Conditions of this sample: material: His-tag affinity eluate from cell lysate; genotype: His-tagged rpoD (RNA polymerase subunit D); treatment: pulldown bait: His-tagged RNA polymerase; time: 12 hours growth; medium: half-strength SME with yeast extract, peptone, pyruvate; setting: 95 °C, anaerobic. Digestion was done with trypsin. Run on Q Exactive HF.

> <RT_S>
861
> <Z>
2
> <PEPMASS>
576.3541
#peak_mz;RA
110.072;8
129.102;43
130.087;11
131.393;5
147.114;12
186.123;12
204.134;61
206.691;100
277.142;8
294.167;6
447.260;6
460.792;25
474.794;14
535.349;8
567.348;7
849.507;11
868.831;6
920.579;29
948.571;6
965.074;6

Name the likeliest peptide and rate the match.
1) HRLKGLSGVGK - 99%

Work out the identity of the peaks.
204.134 y2
129.102 y1-H2O
920.579 a9
474.794 b9(2+)
147.114 y1
186.123 y2-H2O
849.507 b8
130.087 y1-NH3
110.072 imm(H)
277.142 b2-NH3
535.349 b4
567.348 prec-H2O(2+)
948.571 b9
294.167 b2
447.260 y5

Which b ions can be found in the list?
b2, b4, b8 and b9.

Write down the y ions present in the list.
y1, y2 and y5.